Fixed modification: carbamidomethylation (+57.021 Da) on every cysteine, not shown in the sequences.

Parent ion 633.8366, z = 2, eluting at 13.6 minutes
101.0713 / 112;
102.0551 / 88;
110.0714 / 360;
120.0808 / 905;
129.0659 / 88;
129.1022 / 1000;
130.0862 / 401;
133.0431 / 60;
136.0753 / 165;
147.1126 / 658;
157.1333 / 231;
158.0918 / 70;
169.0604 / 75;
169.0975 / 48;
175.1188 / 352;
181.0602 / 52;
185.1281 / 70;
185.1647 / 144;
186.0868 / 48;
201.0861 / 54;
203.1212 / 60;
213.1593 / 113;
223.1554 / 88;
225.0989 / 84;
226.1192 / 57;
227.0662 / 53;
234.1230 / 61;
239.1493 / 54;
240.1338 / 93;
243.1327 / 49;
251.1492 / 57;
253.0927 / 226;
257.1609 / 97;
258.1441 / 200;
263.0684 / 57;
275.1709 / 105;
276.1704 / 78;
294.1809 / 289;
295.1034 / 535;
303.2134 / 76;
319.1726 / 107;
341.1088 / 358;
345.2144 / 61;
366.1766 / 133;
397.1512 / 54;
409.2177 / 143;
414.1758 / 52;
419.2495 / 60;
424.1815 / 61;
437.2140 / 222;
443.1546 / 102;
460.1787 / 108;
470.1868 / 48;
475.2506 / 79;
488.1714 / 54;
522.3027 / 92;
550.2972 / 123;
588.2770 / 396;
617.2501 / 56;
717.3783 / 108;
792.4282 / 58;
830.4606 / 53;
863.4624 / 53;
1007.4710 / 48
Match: AIDHILEAEQK - 0.99
Chemical formula: C55H91N15O19 | Calculated mass: 1265.6616 Da | Mass error: -2.3 ppm | Matched intensity: 44% | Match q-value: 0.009 | Precursor neutral mass: 1265.659 Da | Termini: one end was not made by the enzyme | Residues the ladder does not order: A1-I2, D3-H4, L6-E7
Peak annotations: [(147.1126, "y1"), (275.1709, "y2"), (475.2506, "y4"), (717.3783, "y6"), (830.4606, "y7"), (185.1281, "b2"), (437.2140, "b4"), (550.2972, "b5"), (792.4282, "b7"), (863.4624, "b8"), (129.1022, "y1-H2O"), (130.0862, "y1-NH3"), (257.1609, "y2-H2O"), (258.1441, "y2-NH3"), (157.1333, "a2"), (409.2177, "a4"), (522.3027, "a5"), (366.1766, "int IDH"), (101.0713, "immonium Q"), (102.0551, "immonium E"), (110.0714, "immonium H")]

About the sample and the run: Proteins were subjected to digestion with trypsin. The instrument in this experiment was Q Exactive.